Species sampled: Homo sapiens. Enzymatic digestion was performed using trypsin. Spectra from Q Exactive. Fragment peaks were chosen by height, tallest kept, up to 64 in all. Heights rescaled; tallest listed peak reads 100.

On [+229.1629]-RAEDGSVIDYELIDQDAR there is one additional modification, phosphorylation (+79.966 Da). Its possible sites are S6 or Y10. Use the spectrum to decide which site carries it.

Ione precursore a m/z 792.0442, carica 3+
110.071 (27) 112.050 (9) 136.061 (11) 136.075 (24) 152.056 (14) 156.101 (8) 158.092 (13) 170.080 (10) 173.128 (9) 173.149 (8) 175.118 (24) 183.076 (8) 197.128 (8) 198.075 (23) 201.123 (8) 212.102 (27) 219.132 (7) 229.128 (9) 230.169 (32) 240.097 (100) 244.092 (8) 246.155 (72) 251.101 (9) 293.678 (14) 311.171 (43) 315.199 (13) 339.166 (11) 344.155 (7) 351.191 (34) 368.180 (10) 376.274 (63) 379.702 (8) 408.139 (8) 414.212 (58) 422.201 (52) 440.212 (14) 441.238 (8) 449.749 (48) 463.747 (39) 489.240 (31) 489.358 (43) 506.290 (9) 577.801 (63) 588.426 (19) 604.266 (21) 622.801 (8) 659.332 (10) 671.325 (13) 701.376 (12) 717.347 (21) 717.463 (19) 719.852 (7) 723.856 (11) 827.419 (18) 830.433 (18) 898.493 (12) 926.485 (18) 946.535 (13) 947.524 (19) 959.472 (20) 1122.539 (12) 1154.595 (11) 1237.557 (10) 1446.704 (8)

Site = S6; peptide = [+229.1629]-RAEDGS[+79.9663]VIDYELIDQDAR. Fits S6, not Y10: y9+ at 1122.539 and y10+ at 1237.557.

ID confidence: 99%
Fragment assignments: 246.155 is y2+, 577.801 is b9-H3PO4++, 414.212 is b6-H3PO4++, 463.747 is b7-H3PO4++, 351.191 is b4++, 230.169 is tag ion, 489.240 is y4+, 136.075 is immonium Y, 175.118 is y1+, 717.347 is y6+, 604.266 is y5+, 959.472 is y8+, 926.485 is b7-H3PO4+, 827.419 is b6-H3PO4+, 830.433 is y7+, 293.678 is b3++, 158.092 is y1-NH3+, 701.376 is b4+, 1122.539 is y9+, 1154.595 is b9-H3PO4+, 723.856 is b11-H3PO4++, 659.332 is b10-H3PO4++, 1237.557 is y10+, 229.128 is y2-NH3+, 379.702 is b5++, 1446.704 is b11-H3PO4+, 408.139 is DYE internal, 244.092 is DQ internal, 344.155 is y3-NH3+